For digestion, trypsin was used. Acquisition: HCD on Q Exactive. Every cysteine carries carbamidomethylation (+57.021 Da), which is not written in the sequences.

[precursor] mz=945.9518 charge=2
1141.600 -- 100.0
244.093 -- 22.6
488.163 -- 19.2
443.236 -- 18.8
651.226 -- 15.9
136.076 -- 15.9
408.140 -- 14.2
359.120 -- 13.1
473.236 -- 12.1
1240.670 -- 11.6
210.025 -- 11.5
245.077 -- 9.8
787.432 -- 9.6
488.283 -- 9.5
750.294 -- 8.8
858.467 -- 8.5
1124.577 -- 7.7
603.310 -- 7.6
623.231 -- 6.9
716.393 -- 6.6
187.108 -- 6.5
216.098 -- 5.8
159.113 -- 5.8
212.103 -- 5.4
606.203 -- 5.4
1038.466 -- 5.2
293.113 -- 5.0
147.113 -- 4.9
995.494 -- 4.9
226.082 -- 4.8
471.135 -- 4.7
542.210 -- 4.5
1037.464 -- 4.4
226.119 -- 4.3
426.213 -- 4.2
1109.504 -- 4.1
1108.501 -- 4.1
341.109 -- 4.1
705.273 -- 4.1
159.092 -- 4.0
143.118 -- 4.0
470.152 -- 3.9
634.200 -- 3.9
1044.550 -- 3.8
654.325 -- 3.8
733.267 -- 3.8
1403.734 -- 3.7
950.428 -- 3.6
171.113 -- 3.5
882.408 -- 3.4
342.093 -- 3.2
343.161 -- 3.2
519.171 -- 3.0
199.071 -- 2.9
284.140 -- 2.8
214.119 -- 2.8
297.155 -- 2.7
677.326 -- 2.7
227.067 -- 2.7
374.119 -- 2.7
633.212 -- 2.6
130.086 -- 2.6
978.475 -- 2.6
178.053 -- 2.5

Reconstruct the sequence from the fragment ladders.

Precursor m/z 945.9518, charge 2+, neutral mass 1889.889 Da.

y series, C-terminal end first, starting from the mass of water plus a proton (19.018):
y1 147.113: +128.095 = K
y ion 488.283: +341.170 = a gap of unknown composition
y ion 603.310: +115.027 = D
y ion 716.393: +113.083 = L/I
y ion 787.432: +71.039 = A
y ion 858.467: +71.035 = A
y ion 1044.550: +186.083 = W
y ion 1141.600: +97.050 = P
y ion 1240.670: +99.070 = V
y ion 1403.734: +163.064 = Y
Between the last y ion and the whole peptide (MH+): 487.16 = a gap of unknown composition

For the b series, read from the N-terminus and start from a proton (1.007):
b2 244.093: +243.086 = a gap that fits D + Q, or E + N, or G + W (order open)
b3 359.120: +115.027 = D
b4 488.163: +129.043 = E
b5 651.226: +163.063 = Y
b6 750.294: +99.068 = V

Result: [243.086]DEYVPWAALD[341.170]K, incomplete where a mass is shown. I and L are not distinguished.

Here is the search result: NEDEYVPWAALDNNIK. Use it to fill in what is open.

NE accounts for the 243.086 gap (calc. 243.086).
NNI accounts for the 341.170 gap (calc. 341.170).
Calculated mass 1889.880 Da; observed 1889.889 Da.

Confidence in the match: firm
Peak annotations: 130.086 y1-NH3, 136.076 imm. Y, 147.113 y1, 159.092 imm. W, 216.098 a2, 226.082 b2-H2O, 227.067 b2-NH3, 244.093 b2, 245.077 int ED, 284.140 int PW, 293.113 int EY, 341.109 b3-H2O, 342.093 b3-NH3, 343.161 int LDN, 359.120 b3, 374.119 int EDE, 408.140 int DEY, 426.213 int PWAA, 470.152 b4-H2O, 471.135 b4-NH3, 488.163 b4, 488.283 y4, 603.310 y5, 623.231 a5, 633.212 b5-H2O, 634.200 b5-NH3, 651.226 b5, 654.325 int PWAALD, 716.393 y6, 733.267 b6-NH3, 750.294 b6, 787.432 y7, 858.467 y8, 1044.550 y9, 1124.577 y10-NH3, 1141.600 y10, 1240.670 y11, 1403.734 y12